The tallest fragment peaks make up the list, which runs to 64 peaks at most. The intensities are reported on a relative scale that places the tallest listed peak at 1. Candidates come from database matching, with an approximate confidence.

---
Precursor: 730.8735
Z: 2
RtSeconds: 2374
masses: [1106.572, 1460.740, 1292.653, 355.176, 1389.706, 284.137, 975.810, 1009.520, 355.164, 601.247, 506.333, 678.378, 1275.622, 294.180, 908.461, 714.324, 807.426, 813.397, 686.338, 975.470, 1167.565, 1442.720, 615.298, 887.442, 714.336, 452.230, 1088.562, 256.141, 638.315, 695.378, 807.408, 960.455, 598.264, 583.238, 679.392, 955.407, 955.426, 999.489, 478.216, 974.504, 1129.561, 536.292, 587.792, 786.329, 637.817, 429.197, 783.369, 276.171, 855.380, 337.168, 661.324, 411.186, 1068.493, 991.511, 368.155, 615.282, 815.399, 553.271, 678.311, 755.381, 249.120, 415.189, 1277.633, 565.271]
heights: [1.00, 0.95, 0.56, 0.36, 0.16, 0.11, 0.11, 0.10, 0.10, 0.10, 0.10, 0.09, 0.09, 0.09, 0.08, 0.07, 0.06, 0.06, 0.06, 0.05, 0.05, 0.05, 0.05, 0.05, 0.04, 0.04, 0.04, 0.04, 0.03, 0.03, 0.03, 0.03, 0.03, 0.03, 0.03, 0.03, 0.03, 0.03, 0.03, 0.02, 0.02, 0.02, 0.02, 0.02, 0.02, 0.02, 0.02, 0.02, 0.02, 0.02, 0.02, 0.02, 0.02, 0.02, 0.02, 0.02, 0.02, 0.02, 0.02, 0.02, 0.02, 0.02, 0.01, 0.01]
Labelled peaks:
294.180 → y2
506.333 → y4
678.378 → y6
807.426 → y7
908.461 → y8
1009.520 → y9
1106.572 → y10
1292.653 → y11
1389.706 → y12
355.176 → b3
452.230 → b4
553.271 → b5
783.369 → b7
955.407 → b9
1068.493 → b10
1167.565 → b11
276.171 → y2-H2O
991.511 → y9-H2O
1088.562 → y10-H2O
1275.622 → y11-NH3
637.817 → y11-H2O 2+
638.315 → y11-NH3 2+
686.338 → y12-H2O 2+
337.168 → b3-H2O
1460.740 → parent
284.137 → int PW
429.197 → int PTTE
601.247 → int PTTEGD
Peptide: APWPTTEGDLVFK [near certain]
Calculated monoisotopic mass: 1459.7347 Da; Precursor mass error: -1.6 ppm; Matched intensity: 78%; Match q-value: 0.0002; Protein: Homoserine O-acetyltransferase (CCNA_03309, A0A0H3CCS8); Protein's organism: Caulobacter vibrioides; Measured neutral mass: 1459.732 Da; Cleavage: one end was not made by the enzyme; Residues the ladder does not order: G8-D9, F12-K13

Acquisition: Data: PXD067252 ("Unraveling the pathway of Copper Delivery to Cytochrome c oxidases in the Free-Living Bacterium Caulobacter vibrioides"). Organism(s): Caulobacter vibrioides NA1000. Recorded for this sample: strain: NA1000; material: whole cells. The digest was prepared with trypsin. The instrument was timsTOF Pro.